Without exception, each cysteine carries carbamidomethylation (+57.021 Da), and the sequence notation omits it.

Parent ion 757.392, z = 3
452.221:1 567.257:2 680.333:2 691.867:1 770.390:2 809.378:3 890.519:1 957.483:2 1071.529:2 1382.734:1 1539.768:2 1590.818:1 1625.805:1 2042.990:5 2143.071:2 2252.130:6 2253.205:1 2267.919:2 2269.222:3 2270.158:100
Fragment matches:
ion	m/z
y(4)+	452.221
y(5)+	567.257
y(6)+	680.333
y(7)+	809.378
y(14)+	1539.768
y(14)++	770.390
y(18)++	957.483
y(19)+	2042.990
y(20)++	1071.529
b(15)+	1590.818
precursor+	2270.158
Best match: KVETSVSGLTTTEKELN(deam)GYGR (confidence 90%)
Modified residues: deamidation on N17
Calculated monoisotopic mass: 2269.1438 Da
Cleavages seen: 8 of 20
Protein match: Teneurin-like YD-shell domain-containing protein (D1632_10710, A0A3M7LBY0)

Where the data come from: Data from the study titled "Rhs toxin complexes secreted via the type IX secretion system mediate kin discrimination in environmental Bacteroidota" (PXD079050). Organism: Chryseobacterium nematophagum. Recorded for this sample: material: culture supernatant (secreted proteins); genotype: wild type; time: overnight culture; extract: TCA precipitation. Proteolysis was carried out with trypsin. Tandem mass spectra were obtained on timsTOF HT.